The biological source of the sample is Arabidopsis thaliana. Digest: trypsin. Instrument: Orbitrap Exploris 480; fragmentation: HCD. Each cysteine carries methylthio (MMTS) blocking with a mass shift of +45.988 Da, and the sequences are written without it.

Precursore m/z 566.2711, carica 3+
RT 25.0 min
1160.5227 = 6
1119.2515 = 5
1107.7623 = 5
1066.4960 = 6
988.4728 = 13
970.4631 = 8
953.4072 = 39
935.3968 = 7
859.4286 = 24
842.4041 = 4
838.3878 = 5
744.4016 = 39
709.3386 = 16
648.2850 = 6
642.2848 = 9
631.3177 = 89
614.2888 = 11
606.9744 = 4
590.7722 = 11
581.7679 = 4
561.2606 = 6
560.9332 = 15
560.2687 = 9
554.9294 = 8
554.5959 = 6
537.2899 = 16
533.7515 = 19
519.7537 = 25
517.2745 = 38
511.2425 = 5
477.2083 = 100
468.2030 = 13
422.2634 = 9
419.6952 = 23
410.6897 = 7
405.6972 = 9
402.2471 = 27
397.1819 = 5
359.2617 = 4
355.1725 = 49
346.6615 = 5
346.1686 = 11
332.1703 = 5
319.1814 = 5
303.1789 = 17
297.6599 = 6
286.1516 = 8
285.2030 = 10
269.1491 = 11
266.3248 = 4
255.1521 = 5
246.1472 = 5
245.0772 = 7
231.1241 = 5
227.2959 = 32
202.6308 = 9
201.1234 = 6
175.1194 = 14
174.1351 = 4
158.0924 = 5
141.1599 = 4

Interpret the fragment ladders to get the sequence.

A neutral mass of 1695.791 Da follows from the precursor at m/z 566.2711 with charge 3+.

y ladder from the C-terminus, baseline water + proton = 19.018:
y1 175.1194: +156.1016 = R
y2 303.1789: +128.0595 = Q
y3 402.2471: +99.0682 = V
y4 517.2745: +115.0274 = D
y5 631.3177: +114.0432 = N
y6 744.4016: +113.0839 = L/I
y7 859.4286: +115.0270 = D
y8 988.4728: +129.0442 = E
y10 1160.5227: +172.0499 = perhaps D + G (order unknown)
MH+ - last y ion: 536.28 = residues left unassigned

The b ions, taken from the N-terminus, build up from a proton (1.007):
b2 285.2030: +284.1957 = perhaps K + R (order unknown)
b3 422.2634: +137.0604 = H
b4 537.2899: +115.0265 = D
b6 709.3386: +172.0487 = perhaps D + G (order unknown)
b7 838.3878: +129.0492 = E
b8 953.4072: +115.0194 = D
b9 1066.4960: +113.0888 = L/I

Combined: <gap 284.1957>HD<gap 172.0487>EDLNDVQR. These steps give only the mass of each gap. Mass does not tell L from I, so L stands for either.

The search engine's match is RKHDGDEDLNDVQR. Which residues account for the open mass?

The gap of 284.1957 is RK, calculated 284.196.
The gap of 172.0487 is GD, calculated 172.048.
Total: 1695.792 Da calculated, 1695.791 Da from the precursor.

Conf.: 99%
Fragment matches: y1 at 175.1194, y2 at 303.1789, y3 at 402.2471, y4 at 517.2745, y5 at 631.3177, y6 at 744.4016, y7 at 859.4286, y8 at 988.4728, y10 at 1160.5227, b2 at 285.2030, b3 at 422.2634, b4 at 537.2899, b4^2 at 269.1491, b5^2 at 297.6599, b6 at 709.3386, b6^2 at 355.1725, b7 at 838.3878, b7^2 at 419.6952, b8 at 953.4072, b8^2 at 477.2083, b9 at 1066.4960, b9^2 at 533.7515, b10^2 at 590.7722, b11^2 at 648.2850, y1-NH3 at 158.0924, y2-NH3 at 286.1516, y5-NH3 at 614.2888, y7-NH3 at 842.4041, y8-H2O at 970.4631, b3-H2O^2 at 202.6308, b6-H2O^2 at 346.1686, b6-NH3^2 at 346.6615, b7-H2O^2 at 410.6897, b8-H2O at 935.3968, b8-H2O^2 at 468.2030, b10-H2O^2 at 581.7679, parent-H2O^3 at 560.2687, internal DE at 245.0772